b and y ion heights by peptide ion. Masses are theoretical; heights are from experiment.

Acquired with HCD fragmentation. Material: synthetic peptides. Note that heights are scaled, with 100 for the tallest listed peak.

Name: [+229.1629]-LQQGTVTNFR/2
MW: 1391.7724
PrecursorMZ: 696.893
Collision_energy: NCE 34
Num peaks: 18
175.119 71 y1
322.187 18 y2
343.254 100 b1
436.230 8 y3
471.313 63 b2
537.278 18 y4
599.371 37 b3
636.346 8 y5
656.393 24 b4
737.394 11 y6
757.441 50 b5
794.416 45 y7
856.509 45 b6
922.474 34 y8
957.557 21 b7
1050.533 58 y9
1071.600 21 b8
1218.668 16 b9

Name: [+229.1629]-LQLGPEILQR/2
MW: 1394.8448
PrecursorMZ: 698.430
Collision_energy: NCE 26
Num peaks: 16
175.119 80 y1
303.178 9 y2
343.254 100 b1
416.262 9 y3
471.313 74 b2
529.346 63 y4
584.397 65 b3
641.418 45 b4
755.441 28 y6
812.462 80 y7
867.514 92 b6
925.547 46 y8
980.598 53 b7
1053.605 79 y9
1093.682 38 b8
1221.740 42 b9

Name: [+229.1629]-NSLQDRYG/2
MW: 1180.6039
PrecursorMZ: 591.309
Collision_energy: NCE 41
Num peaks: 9
239.103 26 y2
344.213 34 b1
395.204 100 y3
431.245 64 b2
472.262 26 b6^2
544.329 65 b3
672.388 39 b4
787.415 80 b5
838.405 25 y7

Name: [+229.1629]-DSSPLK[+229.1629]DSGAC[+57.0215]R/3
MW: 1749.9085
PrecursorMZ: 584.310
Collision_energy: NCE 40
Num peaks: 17
175.119 75 y1
335.150 5 y2
345.197 37 b1
432.229 17 b2
463.208 10 y4
519.261 38 b3
543.832 11 b6^2
550.240 100 y5
601.345 50 b7^2
616.835 19 y9^2
644.861 10 b8^2
660.351 7 y10^2
665.267 13 y6
673.372 30 b9^2
703.867 32 y11^2
708.890 14 b10^2
729.398 12 b5

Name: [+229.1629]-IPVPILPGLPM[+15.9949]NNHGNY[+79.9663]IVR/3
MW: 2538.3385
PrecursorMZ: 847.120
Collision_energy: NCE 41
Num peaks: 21
175.119 18 y1
274.187 4 y2
343.254 76 b1
387.271 4 y3
440.307 14 b2
469.716 6 y7^2
526.737 2 y8^2
539.375 100 b3
583.759 2 y9^2
630.301 3 y4
636.428 4 b4
705.803 4 y11^2
744.344 5 y5
749.512 37 b5
801.365 27 y6
862.596 17 b6
938.424 10 y7
1016.671 4 b8
1052.467 3 y8
1166.510 4 y9
1410.598 1 y11

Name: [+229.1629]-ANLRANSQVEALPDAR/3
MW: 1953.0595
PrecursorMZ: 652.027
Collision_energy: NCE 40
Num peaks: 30
175.119 23 y1
229.622 1 y4^2
246.156 100 y2
301.207 4 b1
342.721 3 b4^2
361.183 2 y3
415.250 6 b2
435.261 2 b6^2
458.236 8 y4
478.777 2 b7^2
528.334 5 b3
542.807 18 b8^2
571.320 3 y5
592.341 10 b9^2
642.357 9 y6
656.862 49 b10^2
692.381 27 b11^2
748.923 6 b12^2
771.400 8 y7
827.437 1 y15^2
854.963 7 b14^2
870.468 6 y8
890.481 2 b15^2
956.547 2 b7
998.527 3 y9
1084.606 3 b8
1199.601 2 y11
1270.639 3 y12
1312.717 7 b10
1383.754 2 b11

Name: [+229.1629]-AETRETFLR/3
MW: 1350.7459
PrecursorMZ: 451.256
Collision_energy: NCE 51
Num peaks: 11
175.119 100 y1
288.203 19 y2
301.207 58 b1
344.203 11 b4^2
408.724 4 b5^2
430.250 49 b2
435.271 11 y3
461.759 1 y7^2
531.298 11 b3
536.319 15 y4
665.362 11 y5

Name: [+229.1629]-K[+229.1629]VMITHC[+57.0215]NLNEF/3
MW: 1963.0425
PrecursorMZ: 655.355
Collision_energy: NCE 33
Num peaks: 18
166.086 23 y1
294.218 11 b1^2
295.129 5 y2
343.752 9 b2^2
409.172 5 y3
409.272 27 b3^2
465.814 27 b4^2
516.338 98 b5^2
584.867 100 b6^2
587.428 7 b1
664.883 23 b7^2
686.497 2 b2
721.904 43 b8^2
778.446 16 b9^2
817.537 5 b3
835.468 7 b10^2
930.621 9 b4
1031.669 11 b5

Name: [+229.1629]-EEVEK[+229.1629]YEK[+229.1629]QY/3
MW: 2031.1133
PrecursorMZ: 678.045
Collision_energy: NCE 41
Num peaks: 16
182.081 9 y1
359.213 48 b1
488.255 100 b2
537.316 23 b5^2
587.324 45 b3
618.847 12 b6^2
658.884 12 y6^2
667.398 53 y3
683.369 24 b7^2
716.366 68 b4
723.406 22 y7^2
772.940 15 y8^2
796.440 30 y4
837.461 8 y9^2
959.504 37 y5
1073.624 7 b5

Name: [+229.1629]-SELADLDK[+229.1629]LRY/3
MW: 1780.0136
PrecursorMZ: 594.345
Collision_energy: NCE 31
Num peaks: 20
182.081 1 y1
317.202 2 b1
338.182 1 y2
404.766 39 y4^2
446.245 8 b2
451.266 1 y3
462.279 2 y5^2
518.821 100 y6^2
559.329 8 b3
576.335 2 y7^2
611.853 2 y8^2
630.366 5 b4
665.885 14 b8^2
668.395 5 y9^2
722.427 8 b9^2
732.917 4 y10^2
745.393 56 b5
808.524 1 y4
858.477 1 b6
973.504 14 b7

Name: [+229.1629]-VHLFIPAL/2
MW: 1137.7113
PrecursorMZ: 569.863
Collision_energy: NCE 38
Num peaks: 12
132.102 2 y1
203.139 14 y2
300.192 88 y3
329.239 20 b1
363.729 37 b4^2
413.276 4 y4
420.271 8 b5^2
466.298 82 b2
468.797 2 b6^2
579.382 87 b3
726.450 100 b4
839.534 26 b5

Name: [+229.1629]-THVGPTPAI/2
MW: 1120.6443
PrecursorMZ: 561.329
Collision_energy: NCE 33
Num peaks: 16
203.139 8 y2
300.192 100 y3
312.687 25 b4^2
331.218 6 b1
361.213 6 b5^2
401.239 4 y4
411.737 41 b6^2
460.264 12 b7^2
468.277 41 b2
495.782 55 b8^2
498.292 4 y5
555.314 5 y6
567.345 44 b3
624.367 40 b4
721.419 4 b5
822.467 47 b6